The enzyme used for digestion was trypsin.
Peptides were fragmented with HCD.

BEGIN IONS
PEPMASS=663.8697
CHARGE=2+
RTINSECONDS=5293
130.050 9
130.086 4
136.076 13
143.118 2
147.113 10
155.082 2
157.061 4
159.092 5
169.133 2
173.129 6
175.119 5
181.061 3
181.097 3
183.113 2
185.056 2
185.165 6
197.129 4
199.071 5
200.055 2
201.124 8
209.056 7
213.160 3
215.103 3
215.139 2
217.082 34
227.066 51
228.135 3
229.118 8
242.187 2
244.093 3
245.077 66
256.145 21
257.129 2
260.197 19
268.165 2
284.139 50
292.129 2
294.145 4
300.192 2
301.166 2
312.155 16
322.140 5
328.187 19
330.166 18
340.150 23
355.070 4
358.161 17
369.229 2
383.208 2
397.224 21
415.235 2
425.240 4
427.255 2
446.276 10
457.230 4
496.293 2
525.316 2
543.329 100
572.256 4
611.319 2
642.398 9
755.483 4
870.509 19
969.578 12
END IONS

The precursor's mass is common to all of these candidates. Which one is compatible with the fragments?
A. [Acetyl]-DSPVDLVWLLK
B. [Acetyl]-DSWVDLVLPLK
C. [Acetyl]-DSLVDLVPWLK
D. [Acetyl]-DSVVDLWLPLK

Choice C, [Acetyl]-DSLVDLVPWLK. Count the b and y ions that match: 3 for A, 3 for B, 12 for C and 3 for D.

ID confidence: near certain, 99%
Fragment assignments: y4 = 543.329, b2 = 245.077, b2-H2O = 227.066, int. PW = 284.139, a2 = 217.082, b3-H2O = 340.150, int. PWL = 397.224, int. PW-CO = 256.145, int. LVD = 328.187, y2 = 260.197, y7 = 870.509, a3 = 330.166, b3 = 358.161, y8 = 969.578, y3 = 446.276, y1 = 147.113, a1 = 130.050, y5 = 642.398, int. DL = 229.118, int. SL = 201.124, int. SL-CO = 173.129, int. LV-CO = 185.165, imm(W) = 159.092, b5 = 572.256, y1-NH3 = 130.086, b4 = 457.230, y6 = 755.483, int. DLVP = 425.240, int. VP = 197.129, int. VD = 215.103, int. LV = 213.160, int. VDLV = 427.255, int. VPW = 383.208, int. VP-CO = 169.133, y2-H2O = 242.187, int. LVPW = 496.293, int. SL-H2O = 183.113, y4-H2O = 525.316, int. SLV = 300.192